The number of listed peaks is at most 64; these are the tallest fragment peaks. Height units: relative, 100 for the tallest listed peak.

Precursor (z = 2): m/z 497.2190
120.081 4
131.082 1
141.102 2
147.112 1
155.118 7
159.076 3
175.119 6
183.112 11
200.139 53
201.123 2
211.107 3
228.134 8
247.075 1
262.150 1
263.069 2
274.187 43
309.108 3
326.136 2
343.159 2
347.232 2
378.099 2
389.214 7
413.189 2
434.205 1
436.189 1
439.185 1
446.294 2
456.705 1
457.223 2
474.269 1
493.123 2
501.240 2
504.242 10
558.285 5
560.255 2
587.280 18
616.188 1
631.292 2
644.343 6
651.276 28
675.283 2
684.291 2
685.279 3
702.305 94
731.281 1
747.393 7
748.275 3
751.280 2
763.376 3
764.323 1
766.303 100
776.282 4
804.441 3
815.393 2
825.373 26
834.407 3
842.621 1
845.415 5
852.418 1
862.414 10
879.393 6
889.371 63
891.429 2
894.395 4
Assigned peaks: y1 +R 175.119, y2 +V 274.187, y3 +D 389.214, y4 +D 504.242, y5 +M[+15.9949] 651.276, y6 +D 766.303, y7 +L 879.393, b2 +NL 228.134, b3 +D 343.159, y5-CH4SO 587.280, y6-CH4SO 702.305, y7-CH4SO 815.393, b2-NH3 211.107, a2 200.139, internal DM[+15.9949] 263.069, internal DM[+15.9949]D 378.099, internal DM[+15.9949]DD 493.123
Sequences that fit:
- NLDM[+15.9949]DDVR, 0.99
Modifications: oxidation on M4
Formula: C38H64N12O17S
Precursor mass error: +0.1 ppm
Share of listed intensity explained: 64%
Backbone bonds with an ion: 7 of 7
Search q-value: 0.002
Cleavage: one end was not made by the enzyme

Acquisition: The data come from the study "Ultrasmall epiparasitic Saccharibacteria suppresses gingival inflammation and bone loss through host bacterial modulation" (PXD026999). The sample was sourced from Schaalia odontolytica. The sample: material: cell wall; medium: brain heart infusion (BHI) broth; time: 24 h growth; extract: mutanolysin-released cell wall proteins. For digestion, trypsin was used. Data were collected on Orbitrap Fusion.